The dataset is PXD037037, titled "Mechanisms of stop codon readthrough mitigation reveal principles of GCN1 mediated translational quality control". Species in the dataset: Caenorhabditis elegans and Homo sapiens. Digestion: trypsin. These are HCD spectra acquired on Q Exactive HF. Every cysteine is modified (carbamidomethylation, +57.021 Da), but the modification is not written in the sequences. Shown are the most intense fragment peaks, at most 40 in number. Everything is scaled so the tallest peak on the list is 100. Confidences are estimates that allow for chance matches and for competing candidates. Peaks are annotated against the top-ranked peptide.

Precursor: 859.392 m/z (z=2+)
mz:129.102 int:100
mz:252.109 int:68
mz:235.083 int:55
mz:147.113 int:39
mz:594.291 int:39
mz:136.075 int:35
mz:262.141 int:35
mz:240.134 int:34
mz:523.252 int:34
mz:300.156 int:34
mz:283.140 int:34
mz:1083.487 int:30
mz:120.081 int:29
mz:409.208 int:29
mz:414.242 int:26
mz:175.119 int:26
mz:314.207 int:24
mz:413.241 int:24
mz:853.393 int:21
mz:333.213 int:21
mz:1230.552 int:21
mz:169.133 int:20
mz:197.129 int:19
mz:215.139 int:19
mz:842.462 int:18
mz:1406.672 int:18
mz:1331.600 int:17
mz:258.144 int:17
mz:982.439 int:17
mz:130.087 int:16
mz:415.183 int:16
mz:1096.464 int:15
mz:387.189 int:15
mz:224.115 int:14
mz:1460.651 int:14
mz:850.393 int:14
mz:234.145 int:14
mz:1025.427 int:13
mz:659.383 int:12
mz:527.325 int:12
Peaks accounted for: 147.113 -> y1+, 262.141 -> y2+, 409.208 -> y3+, 523.252 -> y4+, 594.291 -> y5+, 853.393 -> y7+, 982.439 -> y8+, 1083.487 -> y9+, 1230.552 -> y10+, 1331.600 -> y11+, 1460.651 -> y12+, 258.144 -> b2+, 387.189 -> b3+, 1025.427 -> b8+, 129.102 -> y1-H2O+, 130.087 -> y1-NH3+, 240.134 -> b2-H2O+, 850.393 -> prec-H2O++, 120.081 -> imm(F)
Sequences that fit: {"KEETFTECVANFDK": 0.99}
Chemical formula: C74H112N18O27S
Explained intensity: 50%
Cleavages seen: 12 of 13
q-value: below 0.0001
Species: Caenorhabditis elegans
Precursor neutral mass: 1716.769 Da